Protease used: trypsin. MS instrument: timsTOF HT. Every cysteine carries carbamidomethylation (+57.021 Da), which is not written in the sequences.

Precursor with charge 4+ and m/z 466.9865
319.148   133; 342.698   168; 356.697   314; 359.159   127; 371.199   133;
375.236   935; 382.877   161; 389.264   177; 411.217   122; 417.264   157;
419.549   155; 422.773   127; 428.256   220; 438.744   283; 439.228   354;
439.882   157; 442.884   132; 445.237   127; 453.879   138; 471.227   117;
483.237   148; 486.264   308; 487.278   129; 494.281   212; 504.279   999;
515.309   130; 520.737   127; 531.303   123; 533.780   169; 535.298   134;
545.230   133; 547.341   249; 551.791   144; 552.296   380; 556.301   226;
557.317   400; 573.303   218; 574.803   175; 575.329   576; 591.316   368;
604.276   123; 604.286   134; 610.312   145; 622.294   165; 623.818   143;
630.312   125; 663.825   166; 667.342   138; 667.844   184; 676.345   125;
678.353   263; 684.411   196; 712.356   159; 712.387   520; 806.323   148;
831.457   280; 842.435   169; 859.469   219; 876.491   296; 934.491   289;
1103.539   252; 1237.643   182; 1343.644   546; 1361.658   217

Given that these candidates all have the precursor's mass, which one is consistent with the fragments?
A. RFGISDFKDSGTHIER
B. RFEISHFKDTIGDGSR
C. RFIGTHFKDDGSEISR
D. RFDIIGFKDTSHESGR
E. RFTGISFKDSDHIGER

RFIGTHFKDDGSEISR, option C. Matched fragment ions of the b and y series: 3 for A, 0 for B, 11 for C, 0 for D and 1 for E.

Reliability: near certain, 99%
Assigned peaks: {"375.236": "y3", "504.279": "y4", "591.316": "y5", "417.264": "b3", "575.329": "b5", "712.387": "b6", "356.697": "b6++", "859.469": "b7", "494.281": "b8++", "551.791": "b9++", "1361.658": "b12", "486.264": "y4-H2O", "573.303": "y5-H2O", "630.312": "y6-H2O", "557.317": "b5-H2O", "842.435": "b7-NH3", "1343.644": "b12-H2O", "389.264": "a3", "359.159": "internal KDD"}